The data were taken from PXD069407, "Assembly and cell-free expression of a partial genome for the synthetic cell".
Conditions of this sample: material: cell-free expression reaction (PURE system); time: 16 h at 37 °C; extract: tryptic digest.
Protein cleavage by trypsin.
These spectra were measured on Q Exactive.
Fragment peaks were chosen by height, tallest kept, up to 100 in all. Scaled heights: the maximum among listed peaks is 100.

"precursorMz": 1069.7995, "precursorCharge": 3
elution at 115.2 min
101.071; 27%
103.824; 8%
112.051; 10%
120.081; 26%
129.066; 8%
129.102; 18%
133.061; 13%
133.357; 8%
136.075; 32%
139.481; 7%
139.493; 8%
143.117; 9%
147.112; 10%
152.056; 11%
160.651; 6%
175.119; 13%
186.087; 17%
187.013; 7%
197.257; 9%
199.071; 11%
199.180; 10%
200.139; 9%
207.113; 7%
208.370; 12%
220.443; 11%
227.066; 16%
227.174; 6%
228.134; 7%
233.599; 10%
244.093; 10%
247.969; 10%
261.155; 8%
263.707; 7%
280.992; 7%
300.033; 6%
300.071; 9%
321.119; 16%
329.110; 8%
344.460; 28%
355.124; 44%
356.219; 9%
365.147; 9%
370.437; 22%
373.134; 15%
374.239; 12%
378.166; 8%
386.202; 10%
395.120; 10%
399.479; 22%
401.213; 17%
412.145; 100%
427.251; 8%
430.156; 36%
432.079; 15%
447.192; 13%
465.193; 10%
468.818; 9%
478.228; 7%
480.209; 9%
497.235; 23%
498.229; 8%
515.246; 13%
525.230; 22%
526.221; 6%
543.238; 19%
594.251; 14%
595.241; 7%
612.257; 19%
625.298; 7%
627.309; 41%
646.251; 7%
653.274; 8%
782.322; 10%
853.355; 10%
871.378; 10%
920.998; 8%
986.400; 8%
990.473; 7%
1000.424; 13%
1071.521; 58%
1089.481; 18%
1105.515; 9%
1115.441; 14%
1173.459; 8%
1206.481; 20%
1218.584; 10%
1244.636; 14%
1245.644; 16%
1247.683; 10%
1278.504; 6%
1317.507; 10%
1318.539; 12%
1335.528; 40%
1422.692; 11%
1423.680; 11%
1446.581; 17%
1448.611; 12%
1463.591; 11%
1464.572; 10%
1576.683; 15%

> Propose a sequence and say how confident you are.
EDQGISFTEFSYNLLQGYDFAC[Glutathione]LNK - 90%

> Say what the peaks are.
101.07 imm Q, 120.08 imm F, 129.10 y1-H2O, 136.08 imm Y, 147.11 y1, 227.07 b2-H2O, 261.16 y2, 355.12 b3-H2O, 365.15 int. SYN, 373.13 b3, 374.24 y3, 378.17 int. FTE, 386.20 int. QGIS, 412.15 b4-H2O, 430.16 b4, 478.23 int. SYNL, 515.25 a5, 525.23 b5-H2O, 526.22 b5-NH3, 543.24 b5, 612.26 b6-H2O, 782.32 y4, 853.36 y5, 1000.42 y6, 1115.44 y7, 1278.50 y8, 1317.51 y9-H2O, 1335.53 y9, 1446.58 y10-NH3, 1463.59 y10, 1576.68 y11

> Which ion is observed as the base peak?
What appears at m/z 412.145 is b4-H2O, namely the first 4 residues (EDQG), charge 1+ after loss of water.

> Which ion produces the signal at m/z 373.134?
m/z 373.134: b3, the first 3 residues (EDQ), charge 1+.

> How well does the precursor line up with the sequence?
Against the calculated m/z of 1069.8022, the error is -2.6 ppm.

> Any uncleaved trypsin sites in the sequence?
No.